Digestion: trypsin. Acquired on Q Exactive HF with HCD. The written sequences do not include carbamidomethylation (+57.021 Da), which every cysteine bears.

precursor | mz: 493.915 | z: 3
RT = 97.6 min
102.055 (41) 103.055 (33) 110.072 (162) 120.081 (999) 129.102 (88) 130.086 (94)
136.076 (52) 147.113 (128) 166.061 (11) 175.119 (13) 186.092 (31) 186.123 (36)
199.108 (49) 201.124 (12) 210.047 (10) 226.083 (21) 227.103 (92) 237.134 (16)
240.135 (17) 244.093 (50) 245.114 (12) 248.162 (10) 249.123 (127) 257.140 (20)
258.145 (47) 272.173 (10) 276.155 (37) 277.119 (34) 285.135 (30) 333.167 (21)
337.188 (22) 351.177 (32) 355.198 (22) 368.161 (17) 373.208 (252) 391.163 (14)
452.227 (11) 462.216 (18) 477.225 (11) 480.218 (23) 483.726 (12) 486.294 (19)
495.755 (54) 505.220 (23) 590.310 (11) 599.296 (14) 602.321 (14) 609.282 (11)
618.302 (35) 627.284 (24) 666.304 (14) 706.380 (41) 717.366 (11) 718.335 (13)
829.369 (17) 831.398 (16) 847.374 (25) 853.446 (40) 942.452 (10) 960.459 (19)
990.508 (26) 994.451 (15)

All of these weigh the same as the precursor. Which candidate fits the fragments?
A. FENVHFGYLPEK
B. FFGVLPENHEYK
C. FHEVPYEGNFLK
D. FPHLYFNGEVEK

A, sequence FENVHFGYLPEK. Matched b and y ion counts: 13 for A, 1 for B, 3 for C and 3 for D.

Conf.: secure
Fragment annotation: {"F immonium": 120.081, "y3": 373.208, "H immonium": 110.072, "y1": 147.113, "a2": 249.123, "y1-17": 130.086, "int. PE": 227.103, "y1-18": 129.102, "y8^2": 495.755, "Y immonium": 136.076, "int. EN": 244.093, "int. PE-28": 199.108, "y2-18": 258.145, "E immonium": 102.055, "y6": 706.380, "y7": 853.446, "y2": 276.155, "b2": 277.119, "int. NVH": 351.177, "int. HF": 285.135, "y8": 990.508, "b5": 627.284, "int. ENVH": 480.218, "int. HFGY": 505.220, "y3-18": 355.198, "int. EN-18": 226.083, "int. HF-28": 257.140, "y4": 486.294, "int. FGY": 368.161, "int. VH": 237.134, "b8": 994.451, "y10^2": 602.321, "a5": 599.296, "b3": 391.163, "b5-18": 609.282}